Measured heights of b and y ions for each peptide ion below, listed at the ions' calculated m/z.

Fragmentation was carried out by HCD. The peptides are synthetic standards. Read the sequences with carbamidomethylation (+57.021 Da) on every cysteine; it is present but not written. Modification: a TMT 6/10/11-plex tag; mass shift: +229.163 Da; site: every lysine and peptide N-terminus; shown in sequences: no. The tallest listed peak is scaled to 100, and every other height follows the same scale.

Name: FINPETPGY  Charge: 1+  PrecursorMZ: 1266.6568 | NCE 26
336.155 4 y3+
377.239 7 b1+
437.203 2 y4+
490.323 15 b2+
604.366 45 b3+
663.298 7 y6+
701.418 2 b4+
777.341 4 y7+
830.461 28 b5+
890.425 1 y8+
931.509 100 b6+
1085.583 5 b8+

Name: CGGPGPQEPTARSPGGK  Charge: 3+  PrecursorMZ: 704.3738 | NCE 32
294.189 5 y4++
390.201 13 b1+
415.756 3 y6++
447.222 5 b2+
451.274 4 y7++
504.244 13 b3+
550.325 100 y9++
587.371 23 y4+
658.318 11 b5+
674.403 22 y5+
719.359 18 b12++
727.402 9 y12++
762.875 12 b13++
804.439 17 y14++
830.505 4 y6+
832.950 12 y15++
861.460 24 y16++
883.429 9 b7+
1012.472 33 b8+

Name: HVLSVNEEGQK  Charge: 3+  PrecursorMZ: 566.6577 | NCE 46
184.118 4 b1++
233.652 5 b2++
290.194 6 b3++
333.710 11 b4++
367.229 100 b1+
376.276 45 y1+
466.298 71 b2+
504.334 8 y2+
561.356 34 y3+
579.382 28 b3+
666.414 24 b4+
690.398 9 y4+
765.482 3 b5+
819.441 2 y5+
879.525 4 b6+
933.484 1 y6+

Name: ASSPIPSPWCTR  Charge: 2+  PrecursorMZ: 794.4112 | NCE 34
175.119 42 y1+
301.207 63 b1+
388.239 45 b2+
436.197 8 y3+
475.271 86 b3+
572.324 8 b4+
685.408 100 b5+
719.329 18 y5+
869.493 43 b7+
903.414 90 y7+
1113.551 74 y9+
1200.583 19 y10+
1287.615 26 y11+
1312.656 9 b10+
1413.703 9 b11+

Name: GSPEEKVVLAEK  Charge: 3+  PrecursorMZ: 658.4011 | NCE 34
287.192 22 b1+
374.224 56 b2+
376.276 56 y1+
505.318 33 y2+
543.813 56 b6++
576.355 67 y3+
593.348 89 b7++
600.319 22 b4+
622.921 33 y7++
642.882 100 b8++
687.442 22 y8++
689.440 67 y4+
699.424 56 b9++
729.362 22 b5+
734.942 22 b10++
788.508 33 y5+
799.464 11 b11++
800.490 33 y10++
887.576 11 y6+